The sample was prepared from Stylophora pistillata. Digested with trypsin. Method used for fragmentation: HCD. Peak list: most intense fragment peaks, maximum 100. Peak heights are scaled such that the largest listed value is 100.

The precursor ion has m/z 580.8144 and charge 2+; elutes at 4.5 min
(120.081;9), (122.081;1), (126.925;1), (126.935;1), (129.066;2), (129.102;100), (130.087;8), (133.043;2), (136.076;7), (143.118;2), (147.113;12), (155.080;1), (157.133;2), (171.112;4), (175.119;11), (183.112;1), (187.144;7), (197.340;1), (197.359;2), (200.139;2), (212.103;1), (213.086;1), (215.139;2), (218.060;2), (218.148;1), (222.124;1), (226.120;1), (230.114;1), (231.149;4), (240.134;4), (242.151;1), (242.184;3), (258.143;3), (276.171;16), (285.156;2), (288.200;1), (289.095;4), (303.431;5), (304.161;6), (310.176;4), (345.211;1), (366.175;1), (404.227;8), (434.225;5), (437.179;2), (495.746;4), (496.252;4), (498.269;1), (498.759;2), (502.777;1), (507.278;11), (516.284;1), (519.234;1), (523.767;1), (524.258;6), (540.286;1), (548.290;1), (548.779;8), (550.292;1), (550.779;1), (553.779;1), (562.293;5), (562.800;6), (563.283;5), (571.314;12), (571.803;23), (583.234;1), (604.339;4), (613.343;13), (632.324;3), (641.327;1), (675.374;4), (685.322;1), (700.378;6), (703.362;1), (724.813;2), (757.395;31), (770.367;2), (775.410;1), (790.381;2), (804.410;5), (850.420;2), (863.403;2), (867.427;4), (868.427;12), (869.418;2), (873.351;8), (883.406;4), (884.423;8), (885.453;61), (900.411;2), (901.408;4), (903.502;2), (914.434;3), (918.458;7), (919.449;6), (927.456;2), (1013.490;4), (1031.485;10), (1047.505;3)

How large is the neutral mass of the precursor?
1159.614 Da = 2 × (m/z − 1.00728).

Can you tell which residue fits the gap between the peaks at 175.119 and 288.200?
Observed difference: 113.081. Matching residue: leucine or isoleucine (L/I). Residue mass: 113.084.

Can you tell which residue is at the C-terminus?
R (arginine).

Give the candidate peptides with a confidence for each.
1) FKQGSPNNIR | confident

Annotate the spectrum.
- y8, 885.453
- y7, 757.395
- prec-H2O++, 571.803
- b2, 276.171
- y5, 613.343
- y8-NH3, 868.427
- y9++, 507.278
- y1, 175.119
- imm. F, 120.081
- b3, 404.227
- y6, 700.378
- y8-H2O++, 434.225
- y4, 516.284
- y9-H2O++, 498.269
- y2, 288.200

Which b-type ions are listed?
b2 and b3.